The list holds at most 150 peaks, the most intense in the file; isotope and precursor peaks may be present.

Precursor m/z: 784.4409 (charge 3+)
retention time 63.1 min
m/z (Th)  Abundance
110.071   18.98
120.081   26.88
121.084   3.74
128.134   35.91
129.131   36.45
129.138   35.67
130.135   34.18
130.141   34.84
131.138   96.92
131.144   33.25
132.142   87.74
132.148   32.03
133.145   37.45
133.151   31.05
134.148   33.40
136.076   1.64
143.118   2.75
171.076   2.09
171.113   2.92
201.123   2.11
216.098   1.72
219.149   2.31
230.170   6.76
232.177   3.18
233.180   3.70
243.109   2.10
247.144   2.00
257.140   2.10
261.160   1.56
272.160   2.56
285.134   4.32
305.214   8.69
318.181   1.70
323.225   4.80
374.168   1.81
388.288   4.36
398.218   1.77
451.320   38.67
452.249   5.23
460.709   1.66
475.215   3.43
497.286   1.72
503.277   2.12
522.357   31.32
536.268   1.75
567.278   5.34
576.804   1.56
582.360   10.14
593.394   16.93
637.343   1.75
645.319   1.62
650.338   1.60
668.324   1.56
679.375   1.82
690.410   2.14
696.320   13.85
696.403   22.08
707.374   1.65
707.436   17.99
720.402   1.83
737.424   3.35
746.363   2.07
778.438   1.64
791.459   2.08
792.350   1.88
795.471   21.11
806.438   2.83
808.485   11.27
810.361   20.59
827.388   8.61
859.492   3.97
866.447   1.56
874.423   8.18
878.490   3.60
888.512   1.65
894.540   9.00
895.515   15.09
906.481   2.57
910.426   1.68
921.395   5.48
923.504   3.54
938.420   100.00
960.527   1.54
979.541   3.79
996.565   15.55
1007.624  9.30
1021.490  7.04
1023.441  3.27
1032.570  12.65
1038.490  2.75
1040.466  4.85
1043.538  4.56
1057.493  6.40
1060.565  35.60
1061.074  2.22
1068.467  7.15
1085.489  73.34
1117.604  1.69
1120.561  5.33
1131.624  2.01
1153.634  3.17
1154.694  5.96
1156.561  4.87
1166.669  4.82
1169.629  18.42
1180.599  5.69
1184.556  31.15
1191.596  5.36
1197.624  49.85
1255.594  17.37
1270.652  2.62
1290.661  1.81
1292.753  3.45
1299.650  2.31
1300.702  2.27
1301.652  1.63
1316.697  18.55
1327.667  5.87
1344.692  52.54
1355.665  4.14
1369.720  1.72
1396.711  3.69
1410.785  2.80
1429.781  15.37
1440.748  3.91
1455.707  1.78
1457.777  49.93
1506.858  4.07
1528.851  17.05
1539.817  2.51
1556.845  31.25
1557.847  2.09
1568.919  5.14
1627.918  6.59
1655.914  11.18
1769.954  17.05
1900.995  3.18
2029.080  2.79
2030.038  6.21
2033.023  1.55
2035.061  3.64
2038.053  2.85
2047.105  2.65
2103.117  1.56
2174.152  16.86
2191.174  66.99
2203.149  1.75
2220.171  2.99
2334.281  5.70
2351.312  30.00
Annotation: 110.071 imm H, 120.081 imm F, 121.084 imm F M+1, 128.134 tag reporter, 129.131 tag reporter, 129.138 tag reporter, 130.135 tag reporter, 130.141 tag reporter, 131.138 tag reporter, 131.144 tag reporter, 132.142 tag reporter, 132.148 tag reporter, 133.145 tag reporter, 133.151 tag reporter, 134.148 tag reporter, 305.214 whole tag, 398.218 int HFL, 451.320 y1, 497.286 int HFLV, 582.360 y2, 679.375 y3-NH3, 696.403 y3, 720.402 b3-NH3, 737.424 b3, 778.438 prec-H2O+++, 795.471 y4, 894.540 y5, 895.515 a4, 906.481 b4-NH3, 923.504 b4, 1007.624 y6, 1032.570 a5, 1043.538 b5-NH3, 1060.565 b5, 1154.694 y7, 1169.629 a6, 1180.599 b6-NH3, 1197.624 b6, 1316.697 a7, 1327.667 b7-NH3, 1344.692 b7, 1429.781 a8, 1440.748 b8-NH3, 1457.777 b8, 1528.851 a9, 1539.817 b9-NH3, 1556.845 b9, 1557.847 b9 M+1, 1627.918 a10, 1655.914 b10, 1769.954 b11, 1900.995 b12, 2351.312 prec
Proposed peptide: [TMTpro]-FREWHHFLVVNMK[TMTpro] (99%)
Modifications: a TMTpro tag on the N-terminus and a TMTpro tag on K13
Calculated monoisotopic mass: 2350.3018 Da
Mass error: -0.4 ppm
Matched intensity: 62%
Backbone bonds with an ion: 10 of 12
Protein match: Phosphatidylethanolamine-binding protein 1 (Pebp1, P31044)
Residues: 81-93
Taxon: Rattus norvegicus

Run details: Sample species: Rattus norvegicus. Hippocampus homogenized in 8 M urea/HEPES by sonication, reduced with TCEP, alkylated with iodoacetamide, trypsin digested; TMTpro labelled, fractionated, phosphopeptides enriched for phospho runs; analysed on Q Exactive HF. Conditions of this sample: material: hippocampus; time: aged (70 weeks old at start); tmt mix: ethanol gavage and water gavage rats; fraction: 1. The enzyme used for digestion was trypsin. Acquisition was done on Q Exactive HF.